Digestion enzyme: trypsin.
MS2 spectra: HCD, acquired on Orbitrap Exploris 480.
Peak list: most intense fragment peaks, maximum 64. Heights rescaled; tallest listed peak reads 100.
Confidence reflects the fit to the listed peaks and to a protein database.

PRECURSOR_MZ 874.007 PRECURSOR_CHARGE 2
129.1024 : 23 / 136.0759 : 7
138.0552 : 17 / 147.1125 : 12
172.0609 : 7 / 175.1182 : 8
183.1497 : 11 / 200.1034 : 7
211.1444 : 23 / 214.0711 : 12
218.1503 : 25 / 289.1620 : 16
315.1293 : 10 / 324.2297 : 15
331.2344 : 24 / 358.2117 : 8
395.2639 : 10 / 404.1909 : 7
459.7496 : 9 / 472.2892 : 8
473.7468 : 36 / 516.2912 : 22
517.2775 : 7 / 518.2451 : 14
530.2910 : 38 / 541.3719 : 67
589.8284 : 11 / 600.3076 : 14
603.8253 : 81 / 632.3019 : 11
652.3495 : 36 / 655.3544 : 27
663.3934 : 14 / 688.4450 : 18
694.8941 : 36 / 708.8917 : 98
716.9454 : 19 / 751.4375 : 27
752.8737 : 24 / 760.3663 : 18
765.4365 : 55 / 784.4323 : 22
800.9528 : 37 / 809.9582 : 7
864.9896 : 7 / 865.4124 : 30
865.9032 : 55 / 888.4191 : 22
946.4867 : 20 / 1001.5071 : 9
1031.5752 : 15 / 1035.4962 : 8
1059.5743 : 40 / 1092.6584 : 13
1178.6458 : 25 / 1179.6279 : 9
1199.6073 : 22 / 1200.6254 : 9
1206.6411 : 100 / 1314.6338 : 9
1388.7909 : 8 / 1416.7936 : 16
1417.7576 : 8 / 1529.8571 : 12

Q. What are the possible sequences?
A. {"AQDLARPGHIFPLIAK": "secure, 99%"}

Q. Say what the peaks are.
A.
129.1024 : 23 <y1-H2O> / 136.0759 : 7 <n/a>
138.0552 : 17 <n/a> / 147.1125 : 12 <y1>
172.0609 : 7 <n/a> / 175.1182 : 8 <n/a>
183.1497 : 11 <internal PL-CO> / 200.1034 : 7 <b2>
211.1444 : 23 <internal PL> / 214.0711 : 12 <n/a>
218.1503 : 25 <y2> / 289.1620 : 16 <n/a>
315.1293 : 10 <b3> / 324.2297 : 15 <internal PLI>
331.2344 : 24 <y3> / 358.2117 : 8 <internal IFP>
395.2639 : 10 <internal PLIA> / 404.1909 : 7 <n/a>
459.7496 : 9 <n/a> / 472.2892 : 8 <n/a>
473.7468 : 36 <b9^2> / 516.2912 : 22 <n/a>
517.2775 : 7 <n/a> / 518.2451 : 14 <n/a>
530.2910 : 38 <b10^2> / 541.3719 : 67 <y5>
589.8284 : 11 <n/a> / 600.3076 : 14 <n/a>
603.8253 : 81 <b11^2> / 632.3019 : 11 <n/a>
652.3495 : 36 <b12^2> / 655.3544 : 27 <b6>
663.3934 : 14 <n/a> / 688.4450 : 18 <y6>
694.8941 : 36 <n/a> / 708.8917 : 98 <b13^2>
716.9454 : 19 <y13^2> / 751.4375 : 27 <n/a>
752.8737 : 24 <n/a> / 760.3663 : 18 <n/a>
765.4365 : 55 <b14^2> / 784.4323 : 22 <n/a>
800.9528 : 37 <b15^2> / 809.9582 : 7 <n/a>
864.9896 : 7 <n/a> / 865.4124 : 30 <n/a>
865.9032 : 55 <n/a> / 888.4191 : 22 <n/a>
946.4867 : 20 <b9> / 1001.5071 : 9 <n/a>
1031.5752 : 15 <a10> / 1035.4962 : 8 <n/a>
1059.5743 : 40 <b10> / 1092.6584 : 13 <y10>
1178.6458 : 25 <a11> / 1179.6279 : 9 <n/a>
1199.6073 : 22 <n/a> / 1200.6254 : 9 <n/a>
1206.6411 : 100 <b11> / 1314.6338 : 9 <n/a>
1388.7909 : 8 <n/a> / 1416.7936 : 16 <n/a>
1417.7576 : 8 <n/a> / 1529.8571 : 12 <b14>

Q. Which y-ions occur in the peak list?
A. y1, y2, y3, y5, y6, y10 and y13.

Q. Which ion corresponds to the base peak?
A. What appears at m/z 1206.6411 is b11, namely the first 11 residues (AQDLARPGHIF), charge 1+.

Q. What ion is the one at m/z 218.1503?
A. That's y2 at m/z 218.1503, in other words the last 2 residues (AK), charge 1+.